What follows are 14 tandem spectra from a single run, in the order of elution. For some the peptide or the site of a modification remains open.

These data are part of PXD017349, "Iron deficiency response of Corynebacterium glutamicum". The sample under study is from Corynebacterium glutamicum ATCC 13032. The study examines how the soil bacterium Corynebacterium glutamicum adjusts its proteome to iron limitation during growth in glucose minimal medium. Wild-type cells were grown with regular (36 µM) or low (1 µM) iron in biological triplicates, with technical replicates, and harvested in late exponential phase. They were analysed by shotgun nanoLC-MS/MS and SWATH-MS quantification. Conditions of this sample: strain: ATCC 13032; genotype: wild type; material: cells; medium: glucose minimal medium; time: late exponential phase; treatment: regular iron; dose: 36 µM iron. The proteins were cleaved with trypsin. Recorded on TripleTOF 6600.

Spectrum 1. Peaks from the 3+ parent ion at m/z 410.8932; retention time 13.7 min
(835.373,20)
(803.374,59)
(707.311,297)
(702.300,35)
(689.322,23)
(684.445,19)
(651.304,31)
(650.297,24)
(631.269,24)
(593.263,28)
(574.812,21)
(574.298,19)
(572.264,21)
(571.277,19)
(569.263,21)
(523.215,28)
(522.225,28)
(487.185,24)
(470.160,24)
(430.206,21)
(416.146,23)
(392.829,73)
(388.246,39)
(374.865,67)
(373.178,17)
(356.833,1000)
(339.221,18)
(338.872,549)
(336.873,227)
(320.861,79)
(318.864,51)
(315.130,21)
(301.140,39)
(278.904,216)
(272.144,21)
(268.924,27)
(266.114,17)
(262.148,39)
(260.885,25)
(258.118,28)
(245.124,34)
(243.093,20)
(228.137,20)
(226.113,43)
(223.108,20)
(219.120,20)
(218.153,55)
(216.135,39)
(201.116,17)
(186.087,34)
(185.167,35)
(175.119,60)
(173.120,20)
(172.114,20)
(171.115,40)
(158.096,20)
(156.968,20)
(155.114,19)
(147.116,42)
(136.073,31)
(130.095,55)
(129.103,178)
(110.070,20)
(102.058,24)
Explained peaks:
y1+ +K 147.116
y2+ +A 218.153
y8+ 803.374
y1-H2O+ 129.103
a2+ 185.167
Match: VLSKDNADAVAK (doubtful)

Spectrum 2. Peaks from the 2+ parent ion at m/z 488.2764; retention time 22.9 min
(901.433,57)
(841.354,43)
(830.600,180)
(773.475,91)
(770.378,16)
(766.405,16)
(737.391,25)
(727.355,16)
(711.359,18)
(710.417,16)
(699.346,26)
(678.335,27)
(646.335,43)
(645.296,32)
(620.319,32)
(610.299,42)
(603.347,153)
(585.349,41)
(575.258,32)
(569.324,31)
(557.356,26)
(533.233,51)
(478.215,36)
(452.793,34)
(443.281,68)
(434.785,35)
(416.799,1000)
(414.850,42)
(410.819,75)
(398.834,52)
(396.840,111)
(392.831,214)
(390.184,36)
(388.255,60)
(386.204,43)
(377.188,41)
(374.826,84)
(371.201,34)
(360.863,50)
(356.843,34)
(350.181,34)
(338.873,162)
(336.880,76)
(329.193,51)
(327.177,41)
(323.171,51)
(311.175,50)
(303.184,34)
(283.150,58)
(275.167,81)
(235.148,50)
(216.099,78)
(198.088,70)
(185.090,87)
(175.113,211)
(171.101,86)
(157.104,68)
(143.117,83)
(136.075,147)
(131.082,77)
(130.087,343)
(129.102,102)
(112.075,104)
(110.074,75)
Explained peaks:
y3+ +GAK 275.167
y4+ +L 388.255
y6+ +NT 603.347
y1-H2O+ 129.102
y1-NH3+ 130.087
b2-H2O+ 185.090
Match: TTGINTLGAK (leaning)

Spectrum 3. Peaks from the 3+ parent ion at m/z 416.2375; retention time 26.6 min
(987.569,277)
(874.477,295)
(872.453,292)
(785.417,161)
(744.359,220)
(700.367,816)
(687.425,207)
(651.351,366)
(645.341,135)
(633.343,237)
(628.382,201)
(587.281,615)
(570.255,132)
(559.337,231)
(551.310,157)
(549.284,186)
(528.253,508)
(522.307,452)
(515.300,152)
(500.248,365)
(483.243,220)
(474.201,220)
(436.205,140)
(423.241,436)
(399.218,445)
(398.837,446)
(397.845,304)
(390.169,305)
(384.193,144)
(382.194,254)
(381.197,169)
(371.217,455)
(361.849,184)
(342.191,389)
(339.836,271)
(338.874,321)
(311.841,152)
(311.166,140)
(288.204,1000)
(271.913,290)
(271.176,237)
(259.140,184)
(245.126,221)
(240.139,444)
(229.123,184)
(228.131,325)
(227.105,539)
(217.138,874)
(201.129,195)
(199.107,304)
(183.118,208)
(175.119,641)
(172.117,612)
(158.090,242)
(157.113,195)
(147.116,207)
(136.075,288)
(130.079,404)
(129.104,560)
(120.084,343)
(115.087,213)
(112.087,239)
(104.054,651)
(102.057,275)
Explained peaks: none
Match: unknown

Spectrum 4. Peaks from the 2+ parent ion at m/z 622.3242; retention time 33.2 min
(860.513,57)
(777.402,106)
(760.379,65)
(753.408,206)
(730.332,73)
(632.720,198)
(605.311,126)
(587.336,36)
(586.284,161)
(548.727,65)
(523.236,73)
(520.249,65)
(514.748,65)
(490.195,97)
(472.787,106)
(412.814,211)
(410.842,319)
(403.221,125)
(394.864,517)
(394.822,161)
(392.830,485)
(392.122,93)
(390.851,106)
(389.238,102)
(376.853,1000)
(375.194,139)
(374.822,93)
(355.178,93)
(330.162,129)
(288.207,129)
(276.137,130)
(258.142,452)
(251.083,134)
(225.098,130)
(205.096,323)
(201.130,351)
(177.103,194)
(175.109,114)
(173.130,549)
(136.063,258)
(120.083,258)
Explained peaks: none
Match: unknown

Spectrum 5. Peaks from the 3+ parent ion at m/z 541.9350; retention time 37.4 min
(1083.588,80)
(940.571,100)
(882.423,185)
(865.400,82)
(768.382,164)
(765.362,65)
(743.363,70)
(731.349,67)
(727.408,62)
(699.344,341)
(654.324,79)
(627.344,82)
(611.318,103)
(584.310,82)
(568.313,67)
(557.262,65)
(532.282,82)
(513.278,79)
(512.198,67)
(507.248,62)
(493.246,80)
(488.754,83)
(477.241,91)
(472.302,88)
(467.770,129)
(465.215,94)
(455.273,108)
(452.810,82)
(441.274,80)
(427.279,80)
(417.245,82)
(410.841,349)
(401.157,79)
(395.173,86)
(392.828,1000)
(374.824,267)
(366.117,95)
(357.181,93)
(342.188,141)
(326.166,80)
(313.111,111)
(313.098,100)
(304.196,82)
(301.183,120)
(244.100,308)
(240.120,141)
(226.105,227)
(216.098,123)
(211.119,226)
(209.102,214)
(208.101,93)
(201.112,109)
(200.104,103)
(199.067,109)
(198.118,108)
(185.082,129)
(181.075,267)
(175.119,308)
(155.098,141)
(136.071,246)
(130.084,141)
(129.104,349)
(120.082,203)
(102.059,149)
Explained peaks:
y1+ +R 175.119
y6+ 768.382
y7+ +N 882.423
b3+ +NEI 357.181
y7-NH3+ 865.400
a2+ 216.098
imm. F 120.082
Match: NEIAADKNNFQGFR (leaning)

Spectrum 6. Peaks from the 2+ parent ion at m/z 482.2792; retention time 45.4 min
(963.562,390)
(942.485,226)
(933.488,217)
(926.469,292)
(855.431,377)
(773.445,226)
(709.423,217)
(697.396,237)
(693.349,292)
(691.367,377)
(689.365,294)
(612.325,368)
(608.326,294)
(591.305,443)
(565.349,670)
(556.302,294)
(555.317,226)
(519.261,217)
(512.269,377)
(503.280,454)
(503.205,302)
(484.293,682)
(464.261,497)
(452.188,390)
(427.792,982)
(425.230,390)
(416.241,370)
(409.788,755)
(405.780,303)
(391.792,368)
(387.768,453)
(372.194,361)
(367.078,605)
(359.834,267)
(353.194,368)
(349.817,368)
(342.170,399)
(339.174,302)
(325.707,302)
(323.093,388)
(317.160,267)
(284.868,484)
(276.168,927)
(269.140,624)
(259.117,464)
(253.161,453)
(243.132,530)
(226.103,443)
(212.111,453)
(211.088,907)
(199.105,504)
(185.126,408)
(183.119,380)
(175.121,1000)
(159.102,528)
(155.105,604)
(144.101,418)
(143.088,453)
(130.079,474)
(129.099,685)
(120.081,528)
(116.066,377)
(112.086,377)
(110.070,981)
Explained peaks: none
Match: none found

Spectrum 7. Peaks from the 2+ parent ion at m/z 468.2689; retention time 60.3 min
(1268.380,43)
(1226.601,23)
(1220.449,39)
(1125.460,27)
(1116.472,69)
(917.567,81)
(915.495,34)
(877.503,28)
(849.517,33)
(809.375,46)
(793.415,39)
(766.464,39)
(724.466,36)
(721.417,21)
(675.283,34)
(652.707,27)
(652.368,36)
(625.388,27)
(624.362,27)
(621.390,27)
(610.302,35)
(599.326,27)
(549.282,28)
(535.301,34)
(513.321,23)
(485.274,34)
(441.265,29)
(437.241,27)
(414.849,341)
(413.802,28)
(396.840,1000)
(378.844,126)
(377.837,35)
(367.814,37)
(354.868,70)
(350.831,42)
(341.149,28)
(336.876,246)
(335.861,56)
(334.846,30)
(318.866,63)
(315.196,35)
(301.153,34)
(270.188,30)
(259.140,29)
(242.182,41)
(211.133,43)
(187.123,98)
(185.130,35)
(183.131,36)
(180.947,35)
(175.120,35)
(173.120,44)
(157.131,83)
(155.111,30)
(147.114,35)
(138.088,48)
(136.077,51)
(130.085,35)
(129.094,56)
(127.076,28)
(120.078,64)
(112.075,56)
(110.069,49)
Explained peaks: none
Match: no peptide assigned

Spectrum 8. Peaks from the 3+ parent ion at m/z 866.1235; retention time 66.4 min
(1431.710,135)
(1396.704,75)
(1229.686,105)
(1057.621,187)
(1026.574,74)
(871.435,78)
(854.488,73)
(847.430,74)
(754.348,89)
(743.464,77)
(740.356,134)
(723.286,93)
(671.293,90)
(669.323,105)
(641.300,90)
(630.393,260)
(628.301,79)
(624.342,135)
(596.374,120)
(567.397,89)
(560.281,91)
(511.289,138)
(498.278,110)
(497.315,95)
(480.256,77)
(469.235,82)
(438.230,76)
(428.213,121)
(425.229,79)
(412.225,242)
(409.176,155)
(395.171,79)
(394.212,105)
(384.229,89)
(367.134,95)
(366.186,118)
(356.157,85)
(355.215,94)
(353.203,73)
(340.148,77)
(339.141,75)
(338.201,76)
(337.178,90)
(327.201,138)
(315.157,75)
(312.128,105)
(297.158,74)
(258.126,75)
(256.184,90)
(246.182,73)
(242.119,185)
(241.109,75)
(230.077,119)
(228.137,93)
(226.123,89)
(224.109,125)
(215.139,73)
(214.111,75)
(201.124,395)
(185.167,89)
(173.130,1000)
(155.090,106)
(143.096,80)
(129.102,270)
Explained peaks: none
Match: unidentified

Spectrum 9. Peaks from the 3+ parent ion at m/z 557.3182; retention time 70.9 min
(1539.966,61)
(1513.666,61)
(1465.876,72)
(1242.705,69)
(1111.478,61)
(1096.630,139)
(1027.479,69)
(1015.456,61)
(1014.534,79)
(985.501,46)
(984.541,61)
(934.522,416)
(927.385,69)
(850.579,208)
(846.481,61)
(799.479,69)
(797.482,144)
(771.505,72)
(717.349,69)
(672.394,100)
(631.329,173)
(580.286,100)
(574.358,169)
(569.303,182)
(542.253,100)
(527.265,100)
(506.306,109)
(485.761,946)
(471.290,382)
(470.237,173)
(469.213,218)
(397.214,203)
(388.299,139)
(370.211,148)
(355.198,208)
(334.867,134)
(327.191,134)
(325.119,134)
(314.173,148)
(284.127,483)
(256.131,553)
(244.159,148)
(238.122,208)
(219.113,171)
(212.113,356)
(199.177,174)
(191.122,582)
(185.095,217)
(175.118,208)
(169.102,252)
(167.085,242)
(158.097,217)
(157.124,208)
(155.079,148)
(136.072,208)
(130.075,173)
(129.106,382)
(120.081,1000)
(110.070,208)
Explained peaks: none
Match: no confident match

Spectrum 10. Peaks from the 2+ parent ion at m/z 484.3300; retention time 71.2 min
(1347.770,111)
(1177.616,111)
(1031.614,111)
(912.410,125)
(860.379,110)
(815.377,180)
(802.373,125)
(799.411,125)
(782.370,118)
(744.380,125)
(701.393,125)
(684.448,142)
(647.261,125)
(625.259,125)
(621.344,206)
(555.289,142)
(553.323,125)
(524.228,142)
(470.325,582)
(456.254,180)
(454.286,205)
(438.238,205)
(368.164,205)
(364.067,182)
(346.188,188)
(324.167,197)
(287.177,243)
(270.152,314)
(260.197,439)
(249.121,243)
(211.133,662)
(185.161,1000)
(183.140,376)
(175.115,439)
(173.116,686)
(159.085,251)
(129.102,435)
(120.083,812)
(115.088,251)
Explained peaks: none
Match: unassigned

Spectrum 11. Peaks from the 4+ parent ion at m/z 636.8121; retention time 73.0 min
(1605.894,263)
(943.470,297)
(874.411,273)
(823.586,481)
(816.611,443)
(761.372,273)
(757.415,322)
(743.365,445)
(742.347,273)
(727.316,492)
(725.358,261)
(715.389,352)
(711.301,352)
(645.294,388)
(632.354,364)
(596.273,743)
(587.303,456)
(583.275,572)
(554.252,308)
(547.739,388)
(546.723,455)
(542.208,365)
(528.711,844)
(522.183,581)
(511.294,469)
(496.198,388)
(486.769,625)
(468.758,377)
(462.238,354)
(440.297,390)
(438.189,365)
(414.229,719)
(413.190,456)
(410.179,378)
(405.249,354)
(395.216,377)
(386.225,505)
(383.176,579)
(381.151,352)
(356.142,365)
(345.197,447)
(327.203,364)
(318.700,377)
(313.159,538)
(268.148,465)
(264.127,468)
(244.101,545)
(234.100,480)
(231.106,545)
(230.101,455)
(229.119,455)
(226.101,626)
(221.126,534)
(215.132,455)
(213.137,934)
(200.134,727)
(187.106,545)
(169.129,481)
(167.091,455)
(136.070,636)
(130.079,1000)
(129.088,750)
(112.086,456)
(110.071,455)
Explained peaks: none
Match: no peptide assigned

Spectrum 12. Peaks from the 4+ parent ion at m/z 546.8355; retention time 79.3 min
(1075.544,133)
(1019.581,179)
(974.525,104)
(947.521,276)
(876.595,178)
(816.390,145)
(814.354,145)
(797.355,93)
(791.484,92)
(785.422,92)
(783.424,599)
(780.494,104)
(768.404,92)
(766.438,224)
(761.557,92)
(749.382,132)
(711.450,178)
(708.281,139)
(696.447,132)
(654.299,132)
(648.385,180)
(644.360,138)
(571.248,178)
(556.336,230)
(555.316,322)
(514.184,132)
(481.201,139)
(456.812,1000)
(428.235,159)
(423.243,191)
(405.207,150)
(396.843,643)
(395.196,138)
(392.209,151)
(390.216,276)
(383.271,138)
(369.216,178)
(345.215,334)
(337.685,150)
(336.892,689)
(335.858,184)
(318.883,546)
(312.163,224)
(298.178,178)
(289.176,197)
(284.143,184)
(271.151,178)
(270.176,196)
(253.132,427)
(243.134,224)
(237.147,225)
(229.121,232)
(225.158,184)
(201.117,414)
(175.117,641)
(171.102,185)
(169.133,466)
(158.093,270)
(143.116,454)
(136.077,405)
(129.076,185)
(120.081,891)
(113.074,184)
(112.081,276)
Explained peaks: none
Match: unidentified

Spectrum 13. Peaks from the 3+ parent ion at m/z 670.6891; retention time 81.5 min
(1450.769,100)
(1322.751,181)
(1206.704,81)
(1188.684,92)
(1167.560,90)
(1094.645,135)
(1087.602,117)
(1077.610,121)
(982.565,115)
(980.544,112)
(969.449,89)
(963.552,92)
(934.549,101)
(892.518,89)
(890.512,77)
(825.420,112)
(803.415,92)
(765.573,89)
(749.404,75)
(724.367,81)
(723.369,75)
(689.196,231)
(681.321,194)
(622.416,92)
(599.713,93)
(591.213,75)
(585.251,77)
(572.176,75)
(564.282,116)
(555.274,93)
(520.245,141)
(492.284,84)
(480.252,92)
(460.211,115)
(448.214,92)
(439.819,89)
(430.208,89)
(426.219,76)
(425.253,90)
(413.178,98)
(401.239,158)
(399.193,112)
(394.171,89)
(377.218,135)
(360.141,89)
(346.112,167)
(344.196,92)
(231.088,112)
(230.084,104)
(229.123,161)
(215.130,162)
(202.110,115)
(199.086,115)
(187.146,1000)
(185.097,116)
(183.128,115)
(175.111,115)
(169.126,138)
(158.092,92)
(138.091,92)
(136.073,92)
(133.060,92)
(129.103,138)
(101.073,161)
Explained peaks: none
Match: no reliable match

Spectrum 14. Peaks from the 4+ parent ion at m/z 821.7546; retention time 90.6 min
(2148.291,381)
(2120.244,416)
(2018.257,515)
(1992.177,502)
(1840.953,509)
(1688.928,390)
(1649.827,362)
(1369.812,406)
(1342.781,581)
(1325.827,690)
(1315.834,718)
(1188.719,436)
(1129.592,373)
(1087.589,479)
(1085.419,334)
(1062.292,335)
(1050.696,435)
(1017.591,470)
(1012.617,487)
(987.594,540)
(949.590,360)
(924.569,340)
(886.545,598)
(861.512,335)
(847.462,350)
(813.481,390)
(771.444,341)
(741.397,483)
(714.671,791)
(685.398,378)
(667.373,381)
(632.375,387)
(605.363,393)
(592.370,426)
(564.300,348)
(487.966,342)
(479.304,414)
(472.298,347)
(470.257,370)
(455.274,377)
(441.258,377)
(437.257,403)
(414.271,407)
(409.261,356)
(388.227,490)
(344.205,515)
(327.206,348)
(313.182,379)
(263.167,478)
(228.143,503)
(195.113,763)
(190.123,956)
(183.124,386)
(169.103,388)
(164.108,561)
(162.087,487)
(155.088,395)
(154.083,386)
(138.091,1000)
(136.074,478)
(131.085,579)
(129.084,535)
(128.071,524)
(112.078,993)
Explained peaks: none
Match: not identified